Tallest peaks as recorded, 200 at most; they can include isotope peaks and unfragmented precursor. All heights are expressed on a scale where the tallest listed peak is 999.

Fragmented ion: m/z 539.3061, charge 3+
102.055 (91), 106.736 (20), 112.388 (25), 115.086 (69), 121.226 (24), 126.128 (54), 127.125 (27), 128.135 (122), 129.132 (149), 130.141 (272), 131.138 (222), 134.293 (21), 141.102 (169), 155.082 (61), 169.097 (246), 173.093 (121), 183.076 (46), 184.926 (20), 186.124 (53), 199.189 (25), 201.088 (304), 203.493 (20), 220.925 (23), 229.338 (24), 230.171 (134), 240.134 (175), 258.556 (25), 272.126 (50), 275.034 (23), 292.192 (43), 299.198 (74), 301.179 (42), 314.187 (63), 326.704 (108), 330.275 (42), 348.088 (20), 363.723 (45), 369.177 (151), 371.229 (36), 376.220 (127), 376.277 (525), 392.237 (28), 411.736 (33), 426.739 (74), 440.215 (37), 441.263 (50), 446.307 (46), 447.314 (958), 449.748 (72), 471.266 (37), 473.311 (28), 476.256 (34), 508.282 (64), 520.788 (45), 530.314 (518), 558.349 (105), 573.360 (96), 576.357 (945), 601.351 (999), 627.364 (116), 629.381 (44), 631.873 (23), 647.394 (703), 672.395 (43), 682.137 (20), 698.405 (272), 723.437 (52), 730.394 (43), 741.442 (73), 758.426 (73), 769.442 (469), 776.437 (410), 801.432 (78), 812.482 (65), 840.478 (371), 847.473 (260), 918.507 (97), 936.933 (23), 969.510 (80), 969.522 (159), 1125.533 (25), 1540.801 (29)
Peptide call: K[TMT6plex]GDAPAAEAEAK[TMT6plex] (fairly confident)
Modifications: a TMT 6/10/11-plex tag on K1 and a TMT 6/10/11-plex tag on K12 | Molecular formula: C64[13C]8H120N16[15N]2O23 | Calculated mass: 1614.8983 Da | Precursor mass error: -1.1 ppm | Explained intensity: 85% | Cleavages seen: 9 of 11 | Species: Mus musculus | Order taken from the database: K1-D3
Peak identities: 376.277 is y1, 447.314 is y2, 576.357 is y3, 647.394 is y4, 776.437 is y5, 847.473 is y6, 918.507 is y7, 508.282 is y8 2+, 530.314 is b3, 601.351 is b4, 301.179 is b4 2+, 698.405 is b5, 769.442 is b6, 840.478 is b7, 969.522 is b8, 520.788 is b9 2+, 558.349 is y3-H2O, 629.381 is y4-H2O, 758.426 is y5-H2O, 376.220 is b6-H2O 2+, 411.736 is b7-H2O 2+, 476.256 is b8-H2O 2+, 330.275 is a1, 573.360 is a4, 741.442 is a6, 812.482 is a7, 141.102 is int. AP-CO, 169.097 is int. AP, 173.093 is int. AE-CO, 183.076 is int. AE-H2O, 201.088 is int. AE, 240.134 is int. APA, 272.126 is int. AAE, 369.177 is int. PAAE, 440.215 is int. PAAEA, 102.055 is imm(E), 230.171 is whole tag, 126.128 is tag reporter, 127.125 is tag reporter, 128.135 is tag reporter, 129.132 is tag reporter, 130.141 is tag reporter, 131.138 is tag reporter

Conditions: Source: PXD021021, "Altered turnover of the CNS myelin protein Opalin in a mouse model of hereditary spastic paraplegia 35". The sample was obtained from Mus musculus. Recorded for this sample: material: brain myelin; mixed conditions: wild type and FA2H knockout at 6, 13 and 17 months. Digestion protease: trypsin. For these measurements the instrument was LTQ Orbitrap Velos. These are deconvoluted peaks, so an ion of higher charge, the precursor included, can appear at its 1+ m/z.